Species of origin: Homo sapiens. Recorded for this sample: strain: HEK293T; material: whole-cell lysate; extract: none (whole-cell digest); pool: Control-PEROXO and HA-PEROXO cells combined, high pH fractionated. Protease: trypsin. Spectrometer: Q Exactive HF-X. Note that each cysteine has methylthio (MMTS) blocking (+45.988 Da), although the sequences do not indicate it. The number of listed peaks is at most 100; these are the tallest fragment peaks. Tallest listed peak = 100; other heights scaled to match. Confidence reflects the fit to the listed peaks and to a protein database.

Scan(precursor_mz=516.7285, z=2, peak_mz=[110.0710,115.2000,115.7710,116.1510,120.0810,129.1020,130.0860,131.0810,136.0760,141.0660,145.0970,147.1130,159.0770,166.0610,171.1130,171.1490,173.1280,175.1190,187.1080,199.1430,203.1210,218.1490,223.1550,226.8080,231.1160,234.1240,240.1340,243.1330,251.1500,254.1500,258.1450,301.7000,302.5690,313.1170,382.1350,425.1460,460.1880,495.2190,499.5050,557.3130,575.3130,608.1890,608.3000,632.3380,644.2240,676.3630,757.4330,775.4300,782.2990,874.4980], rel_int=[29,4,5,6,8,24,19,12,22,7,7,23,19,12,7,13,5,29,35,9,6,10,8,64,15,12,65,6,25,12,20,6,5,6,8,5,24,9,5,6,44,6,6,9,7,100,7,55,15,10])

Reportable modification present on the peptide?
No reportable modification.

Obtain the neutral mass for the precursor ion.
1031.442 Da; that is (m/z − 1.00728) times 2.

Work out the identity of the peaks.
147.1130 -> y1 +K, 425.1460 -> y3 +CE, 782.2990 -> y6 +EDL, 460.1880 -> y7++ +H, 251.1500 -> b2 +LH, 495.2190 -> b4 +ED, 608.3000 -> b5 +L, 129.1020 -> y1-H2O, 130.0860 -> y1-NH3, 258.1450 -> y2-H2O, 223.1550 -> a2, 382.1350 -> internal HED, 110.0710 -> H immonium

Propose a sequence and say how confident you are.
LHEDLCEK - near certain

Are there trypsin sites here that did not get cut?
No.

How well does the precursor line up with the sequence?
Computed m/z 516.7281, giving +0.8 ppm error.